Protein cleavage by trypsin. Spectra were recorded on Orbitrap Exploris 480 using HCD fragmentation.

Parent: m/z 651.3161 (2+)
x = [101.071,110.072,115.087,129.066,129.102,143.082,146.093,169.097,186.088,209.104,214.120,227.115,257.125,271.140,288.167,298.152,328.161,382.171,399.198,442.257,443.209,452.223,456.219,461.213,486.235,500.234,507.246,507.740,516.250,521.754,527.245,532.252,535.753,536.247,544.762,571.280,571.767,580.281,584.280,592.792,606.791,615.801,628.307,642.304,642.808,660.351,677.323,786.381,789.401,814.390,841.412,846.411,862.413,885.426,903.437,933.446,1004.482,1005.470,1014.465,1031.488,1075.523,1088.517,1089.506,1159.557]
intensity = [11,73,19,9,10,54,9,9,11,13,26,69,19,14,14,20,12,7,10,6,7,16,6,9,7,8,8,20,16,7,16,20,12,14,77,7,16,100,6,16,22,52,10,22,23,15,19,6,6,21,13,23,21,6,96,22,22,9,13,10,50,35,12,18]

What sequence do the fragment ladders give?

The precursor at m/z 651.3161, charge 2+, has a neutral mass of 1300.618 Da.

y fragments, read from the C-terminus, starting with one water and one proton (19.018):
y2 227.115: +208.097 = a gap that fits A + H (order open)
y3 298.152: +71.037 = A
y4 461.213: +163.061 = Y
y5 532.252: +71.039 = A
y6 660.351: +128.099 = K
y7 789.401: +129.050 = E
y8 846.411: +57.010 = G
y9 903.437: +57.026 = G
y10 1031.488: +128.051 = Q
y11 1088.517: +57.029 = G
y12 1159.557: +71.040 = A
What is left from the last y ion to MH+: 142.07 = maybe A + A

b ladder, starting at 1.007 for a proton, read from the N-terminus:
b2 143.082: +142.075 = maybe A + A
b3 214.120: +71.038 = A
b4 271.140: +57.020 = G
b5 399.198: +128.058 = Q
b6 456.219: +57.021 = G
b? 841.412: +385.193 = residues left unassigned
b? 1004.482: +163.070 = Y
b? 1075.523: +71.041 = A
Difference between MH+ less water and the last b ion: 208.09 = a gap that fits A + H (order open)

These steps get as far as [142.075 Da]AGQGGEKAYA[208.097 Da], leaving the gaps open.

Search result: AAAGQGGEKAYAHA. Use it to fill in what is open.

142.075: AA, 142.074 by calculation
208.097: HA, 208.096 by calculation
Whole peptide: calculated 1300.616 Da, measured 1300.618.

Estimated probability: 0.99
Fragment ions:
- 101.071: imm. Q
- 110.072: imm. H
- 115.087: a2
- 129.066: int. AG
- 143.082: b2
- 186.088: int. GQ
- 209.104: y2-H2O
- 214.120: b3
- 227.115: y2
- 257.125: int. AGQ
- 271.140: b4
- 298.152: y3
- 328.161: int. AAGQ
- 382.171: b5-NH3
- 399.198: b5
- 443.209: y9-H2O^2+
- 452.223: y9^2+
- 456.219: b6
- 461.213: y4
- 507.246: y10-H2O^2+
- 507.740: y10-NH3^2+
- 516.250: y10^2+
- 532.252: y5
- 535.753: y11-H2O^2+
- 536.247: y11-NH3^2+
- 544.762: y11^2+
- 571.280: y12-H2O^2+
- 571.767: y12-NH3^2+
- 580.281: y12^2+
- 606.791: b13^2+
- 615.801: y13^2+
- 642.304: precursor-H2O^2+
- 642.808: precursor-NH3^2+
- 660.351: y6
- 789.401: y7
- 841.412: b10
- 846.411: y8
- 885.426: y9-H2O
- 903.437: y9
- 1004.482: b11
- 1014.465: y10-NH3
- 1031.488: y10
- 1075.523: b12
- 1088.517: y11
- 1159.557: y12